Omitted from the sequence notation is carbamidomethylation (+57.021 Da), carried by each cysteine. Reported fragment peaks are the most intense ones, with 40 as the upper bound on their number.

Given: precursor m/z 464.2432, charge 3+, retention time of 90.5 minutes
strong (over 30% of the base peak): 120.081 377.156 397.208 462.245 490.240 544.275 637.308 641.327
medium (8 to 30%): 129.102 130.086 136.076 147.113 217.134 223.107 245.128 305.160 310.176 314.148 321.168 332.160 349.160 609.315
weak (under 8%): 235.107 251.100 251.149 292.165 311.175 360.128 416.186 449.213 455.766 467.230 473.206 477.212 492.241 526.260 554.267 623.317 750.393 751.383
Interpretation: (pyro)-EQHLFLPFSYK (75%)
Observed mass: 1389.708 Da
Ion assignments: 120.081 is imm. F, 129.102 is y1-H2O+, 130.086 is y1-NH3+, 136.076 is imm. Y, 147.113 is y1+, 217.134 is internal-PF-CO, 223.107 is internal-SY-CO, 235.107 is internal-FS, 245.128 is internal-PF, 251.100 is internal-SY, 251.149 is internal-HL, 292.165 is y2-H2O+, 310.176 is y2+, 314.148 is internal-PFS-H2O, 321.168 is y5++, 332.160 is internal-PFS, 349.160 is a3+, 360.128 is b3-NH3+, 377.156 is b3+, 397.208 is y3+, 462.245 is a4+, 490.240 is b4+, 526.260 is y4-H2O+, 544.275 is y4+, 609.315 is a5+, 623.317 is y5-H2O+, 637.308 is b5+, 641.327 is y5+, 750.393 is b6+

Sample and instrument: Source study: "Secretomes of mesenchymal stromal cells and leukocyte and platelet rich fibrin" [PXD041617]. The sample under study is from Homo sapiens. Recorded for this sample: material: L-PRF conditioned medium; extract: conditioned medium, 3 kDa ultrafiltration. Digestion enzyme: trypsin. Mass spectrometer LTQ Orbitrap Elite, fragmentation HCD.